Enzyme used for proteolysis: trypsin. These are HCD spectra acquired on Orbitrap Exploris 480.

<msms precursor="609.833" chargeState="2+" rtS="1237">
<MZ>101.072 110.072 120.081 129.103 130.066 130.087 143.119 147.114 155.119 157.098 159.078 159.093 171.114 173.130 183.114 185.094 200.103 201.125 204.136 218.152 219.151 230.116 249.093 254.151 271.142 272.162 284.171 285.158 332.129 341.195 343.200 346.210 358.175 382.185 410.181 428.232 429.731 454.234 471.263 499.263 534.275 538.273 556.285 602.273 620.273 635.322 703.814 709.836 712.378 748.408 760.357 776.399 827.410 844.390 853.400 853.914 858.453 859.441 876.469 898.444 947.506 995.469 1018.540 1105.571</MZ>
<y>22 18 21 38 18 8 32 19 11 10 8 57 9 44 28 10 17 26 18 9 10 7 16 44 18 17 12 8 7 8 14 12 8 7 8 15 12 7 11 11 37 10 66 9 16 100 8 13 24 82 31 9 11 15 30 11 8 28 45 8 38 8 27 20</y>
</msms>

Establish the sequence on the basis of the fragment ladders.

For the precursor at m/z 609.833 in charge state 2+, the neutral mass is 1217.651 Da.

y ladder from the C-terminus, baseline water + proton = 19.018:
y1 147.114: +128.096 = K
y2 218.152: +71.038 = A
y3 346.210: +128.058 = Q
y5 534.275: +188.065 = tentatively G + M, or S + T, order unknown
y6 635.322: +101.047 = T
y7 748.408: +113.086 = L/I
y8 876.469: +128.061 = Q
y9 947.506: +71.037 = A
y10 1018.540: +71.034 = A
y11 1105.571: +87.031 = S
Last y ion to whole peptide (MH+): 113.09 = L/I

Beginning at a proton (1.007), read the b ions from the N-terminus:
b2 201.125: +200.118 = tentatively L/I + S, or T + V, order unknown
b3 272.162: +71.037 = A
b4 343.200: +71.038 = A
b5 471.263: +128.063 = Q

Putting the steps together: LSAAQLT[188.065]QAK. This is not a full sequence. L stands for leucine or isoleucine, which have the same mass.

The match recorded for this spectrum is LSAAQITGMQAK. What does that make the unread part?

188.065 Da is GM, whose residues add up to 188.062.
Its calculated mass is 1217.644 Da, and the precursor gives 1217.651.

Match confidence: confident, 99%
Interpreted peaks:
635.322	y(6)
748.408	y(7)
876.469	y(8)
254.151	b(3)-H2O
173.130	a(2)
947.506	y(9)
129.103	y(1)-H2O
534.275	y(5)
183.114	b(2)-H2O
859.441	y(8)-NH3
1018.540	y(10)
201.125	b(2)
101.072	Imm-Q
1105.571	y(11)
147.114	y(1)
271.142	AAQ internal
272.162	b(3)
200.103	AQ internal
343.200	b(4)
346.210	y(3)
429.731	y(8)-H2O++
471.263	b(5)
218.152	y(2)
858.453	y(8)-H2O
358.175	SAAQ internal
130.087	y(1)-NH3
159.078	SA internal
454.234	b(5)-NH3
230.116	SAA internal